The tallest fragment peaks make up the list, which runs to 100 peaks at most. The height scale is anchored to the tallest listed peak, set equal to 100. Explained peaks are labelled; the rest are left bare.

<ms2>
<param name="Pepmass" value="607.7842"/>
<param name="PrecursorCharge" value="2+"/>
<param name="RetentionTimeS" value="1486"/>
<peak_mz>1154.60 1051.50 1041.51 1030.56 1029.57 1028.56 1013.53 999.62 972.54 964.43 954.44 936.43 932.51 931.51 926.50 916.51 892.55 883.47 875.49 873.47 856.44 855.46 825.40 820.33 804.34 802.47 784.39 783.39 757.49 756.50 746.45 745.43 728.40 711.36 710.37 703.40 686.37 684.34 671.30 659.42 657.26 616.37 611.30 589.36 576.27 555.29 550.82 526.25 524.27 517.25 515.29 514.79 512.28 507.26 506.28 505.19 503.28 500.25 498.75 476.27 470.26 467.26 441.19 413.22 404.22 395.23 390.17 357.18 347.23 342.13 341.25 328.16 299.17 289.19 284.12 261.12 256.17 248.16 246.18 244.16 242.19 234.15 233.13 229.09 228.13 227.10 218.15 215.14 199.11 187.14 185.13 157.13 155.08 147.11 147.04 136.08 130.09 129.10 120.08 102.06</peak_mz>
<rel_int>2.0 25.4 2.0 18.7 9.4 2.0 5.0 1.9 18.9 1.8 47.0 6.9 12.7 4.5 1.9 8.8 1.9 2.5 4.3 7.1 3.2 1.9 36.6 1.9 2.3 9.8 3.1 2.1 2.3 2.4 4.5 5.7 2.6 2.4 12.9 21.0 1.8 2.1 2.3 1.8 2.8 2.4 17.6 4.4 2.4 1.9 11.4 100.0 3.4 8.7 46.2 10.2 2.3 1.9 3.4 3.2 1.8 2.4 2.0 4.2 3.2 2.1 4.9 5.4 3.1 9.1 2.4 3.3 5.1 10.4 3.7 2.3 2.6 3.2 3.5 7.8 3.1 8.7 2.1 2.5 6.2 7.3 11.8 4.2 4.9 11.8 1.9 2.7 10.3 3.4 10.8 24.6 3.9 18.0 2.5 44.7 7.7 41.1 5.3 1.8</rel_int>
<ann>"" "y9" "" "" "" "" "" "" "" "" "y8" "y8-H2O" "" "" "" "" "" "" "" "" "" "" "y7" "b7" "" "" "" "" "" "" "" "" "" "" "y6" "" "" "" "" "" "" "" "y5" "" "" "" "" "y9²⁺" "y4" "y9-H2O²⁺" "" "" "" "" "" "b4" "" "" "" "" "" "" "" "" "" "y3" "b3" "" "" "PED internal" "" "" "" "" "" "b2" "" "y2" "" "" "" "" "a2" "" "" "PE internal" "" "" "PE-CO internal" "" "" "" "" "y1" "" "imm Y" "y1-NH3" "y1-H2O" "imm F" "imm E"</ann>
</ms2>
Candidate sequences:
1. YPEDVSEFTK | 0.99
PTMs: none
Elemental formula: C55H79N11O20
Monoisotopic mass: 1213.5503 Da
Precursor error: +2.9 ppm
Intensity explained: 53%
Cleavages seen: 9 of 9
Protein match: Flavin reductase domain protein FMN-binding protein (Celly_3163, F0RE25)
Species: Cellulophaga lytica
Precursor neutral mass: 1213.554 Da
Order taken from the database: none
Likely also present: ALNNVNLEISK, charge 2, m/z 607.84; its peaks: 185.13 b2; 234.15 y2; 299.17 b3; 347.23 y3; 476.27 y4; 512.28 b5; 589.36 y5; 703.40 y6; 802.47 y7; 916.51 y8; 1030.56 y9

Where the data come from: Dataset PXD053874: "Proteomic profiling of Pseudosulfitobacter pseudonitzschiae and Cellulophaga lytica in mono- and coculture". The study's record names Cellulophaga lytica and Pseudosulfitobacter pseudonitzschiae. Conditions of this sample: material: cells from agar colonies; medium: RMAR agar (1.2% agar). The proteins were cleaved with trypsin. For these measurements the instrument was Orbitrap Exploris 480 and fragmentation was done by HCD.